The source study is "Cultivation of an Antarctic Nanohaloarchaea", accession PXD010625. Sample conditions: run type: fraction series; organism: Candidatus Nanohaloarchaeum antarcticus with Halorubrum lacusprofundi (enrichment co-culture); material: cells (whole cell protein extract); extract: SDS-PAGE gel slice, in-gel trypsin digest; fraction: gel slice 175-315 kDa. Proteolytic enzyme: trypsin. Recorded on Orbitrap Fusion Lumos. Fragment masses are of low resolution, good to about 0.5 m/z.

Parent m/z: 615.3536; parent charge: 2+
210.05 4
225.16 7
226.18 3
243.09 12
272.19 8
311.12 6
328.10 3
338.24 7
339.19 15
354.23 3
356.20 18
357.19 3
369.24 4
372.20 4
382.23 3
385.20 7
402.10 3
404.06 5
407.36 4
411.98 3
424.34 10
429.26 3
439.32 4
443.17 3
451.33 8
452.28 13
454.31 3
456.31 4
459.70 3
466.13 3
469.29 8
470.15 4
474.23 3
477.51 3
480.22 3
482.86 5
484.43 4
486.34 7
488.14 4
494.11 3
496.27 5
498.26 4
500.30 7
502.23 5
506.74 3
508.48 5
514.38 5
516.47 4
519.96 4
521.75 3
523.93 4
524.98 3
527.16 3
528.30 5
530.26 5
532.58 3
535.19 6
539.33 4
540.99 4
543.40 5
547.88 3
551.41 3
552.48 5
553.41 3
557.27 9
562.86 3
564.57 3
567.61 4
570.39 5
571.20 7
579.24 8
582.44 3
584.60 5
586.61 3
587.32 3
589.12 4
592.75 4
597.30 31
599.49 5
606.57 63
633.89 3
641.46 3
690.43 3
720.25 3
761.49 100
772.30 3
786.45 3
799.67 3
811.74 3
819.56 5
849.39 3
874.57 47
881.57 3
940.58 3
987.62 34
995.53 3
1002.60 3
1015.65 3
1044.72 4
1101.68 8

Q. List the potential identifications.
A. QNLLFGATIPR
Posterior probability: 99%
Not ruled out: none

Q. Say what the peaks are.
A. y(2) = 272.19 | y(3) = 385.20 | y(4) = 486.34 | y(5) = 557.27 | y(7) = 761.49 | y(8) = 874.57 | y(9) = 987.62 | y(10) = 1101.68 | b(2) = 243.09 | b(3) = 356.20 | b(4) = 469.29 | y(5)-18 = 539.33 | y(6)-17 = 597.30 | b(2)-18 = 225.16 | b(3)-18 = 338.24 | b(3)-17 = 339.19 | b(4)-18 = 451.33 | b(4)-17 = 452.28 | b(9)-18 = 940.58 | precursor-18^2+ = 606.57 | b(3) M+1 = 357.19

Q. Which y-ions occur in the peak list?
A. y2, y3, y4, y5, y7, y8, y9 and y10.

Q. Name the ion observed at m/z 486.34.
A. The signal at m/z 486.34 is annotated y(4): the last 4 residues (TIPR), charge 1+.